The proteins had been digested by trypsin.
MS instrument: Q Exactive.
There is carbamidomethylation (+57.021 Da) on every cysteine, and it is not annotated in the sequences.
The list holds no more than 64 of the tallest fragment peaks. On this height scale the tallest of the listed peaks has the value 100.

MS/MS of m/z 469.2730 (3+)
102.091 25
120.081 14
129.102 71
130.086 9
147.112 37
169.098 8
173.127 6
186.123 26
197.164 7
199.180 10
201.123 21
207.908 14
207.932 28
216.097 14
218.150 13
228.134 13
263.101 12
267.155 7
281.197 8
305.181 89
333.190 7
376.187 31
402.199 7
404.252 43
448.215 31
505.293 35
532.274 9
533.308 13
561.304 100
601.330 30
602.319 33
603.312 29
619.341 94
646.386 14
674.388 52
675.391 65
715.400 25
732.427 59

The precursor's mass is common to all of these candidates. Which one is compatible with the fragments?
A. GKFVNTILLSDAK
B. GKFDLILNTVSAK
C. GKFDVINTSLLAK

Answer: B (GKFDLILNTVSAK).

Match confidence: very high
Ions assigned:
- 561.304: b5+
- 619.341: y6+
- 305.181: y3+
- 129.102: y1-H2O+
- 732.427: y7+
- 674.388: b6+
- 404.252: y4+
- 147.112: y1+
- 505.293: y5+
- 602.319: y6-NH3+
- 448.215: b4+
- 376.187: FDL internal
- 601.330: y6-H2O+
- 186.123: b2+
- 715.400: y7-NH3+
- 201.123: y2-NH3+
- 216.097: b4-NH3++
- 120.081: immonium F
- 218.150: y2+
- 228.134: LN internal
- 533.308: a5+
- 263.101: FD internal
- 130.086: y1-NH3+
- 169.098: b2-NH3+
- 402.199: NTVS internal
- 333.190: b3+